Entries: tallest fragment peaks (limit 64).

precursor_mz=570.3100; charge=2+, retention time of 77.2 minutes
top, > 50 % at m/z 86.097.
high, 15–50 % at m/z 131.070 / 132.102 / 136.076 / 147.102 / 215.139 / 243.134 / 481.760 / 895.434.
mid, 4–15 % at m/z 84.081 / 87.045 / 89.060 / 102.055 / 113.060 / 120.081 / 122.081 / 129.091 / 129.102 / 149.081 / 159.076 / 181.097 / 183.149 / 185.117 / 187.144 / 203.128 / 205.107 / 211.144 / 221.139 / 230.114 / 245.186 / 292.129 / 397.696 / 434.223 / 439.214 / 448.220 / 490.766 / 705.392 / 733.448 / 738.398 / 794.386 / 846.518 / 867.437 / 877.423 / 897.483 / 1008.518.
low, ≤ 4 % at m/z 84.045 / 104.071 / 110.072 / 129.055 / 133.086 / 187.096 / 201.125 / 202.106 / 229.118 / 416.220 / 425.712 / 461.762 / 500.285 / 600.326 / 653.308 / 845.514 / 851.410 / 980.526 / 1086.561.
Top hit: LETRFM[Oxidation]TIL
Chance of being right: 99%
Modifications: oxidation on M6 | Elemental formula: C51H86N12O15S | Calculated monoisotopic mass: 1138.6056 Da | Mass error: -0.2 ppm | Explained intensity: 45% | Bonds covered: 5 of 8 | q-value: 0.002 | Species: Homo sapiens | Observed mass: 1138.605 Da | Residues whose order the peaks leave open: L1-E2, T3-R4, F5-M6
Peaks accounted for: 84.045 immonium E-H2O; 86.097 immonium L/I; 102.055 immonium E; 120.081 immonium F; 132.102 y1; 215.139 a2; 243.134 b2; 245.186 y2; 397.696 b6++; 439.214 b7-H2O++; 448.220 b7++; 500.285 b4; 794.386 b6; 867.437 a7; 877.423 b7-H2O; 895.434 b7; 897.483 y7; 980.526 a8; 1008.518 b8

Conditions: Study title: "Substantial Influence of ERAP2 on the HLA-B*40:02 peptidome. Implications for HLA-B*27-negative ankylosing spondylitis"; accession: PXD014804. Source organism: Homo sapiens. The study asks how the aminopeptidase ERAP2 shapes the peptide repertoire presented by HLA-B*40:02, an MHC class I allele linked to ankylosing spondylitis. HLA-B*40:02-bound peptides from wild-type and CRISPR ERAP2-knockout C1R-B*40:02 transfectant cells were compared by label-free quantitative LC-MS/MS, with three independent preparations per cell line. Recorded for this sample: strain: HMy2.C1R transfected with HLA-B*40:02; material: B lymphoblastoid cells; extract: HLA class I-bound peptides (W6/32 immunoaffinity, acid elution). Note that the peptides were measured with no protease digestion. Instrument: Q Exactive; fragmentation: HCD.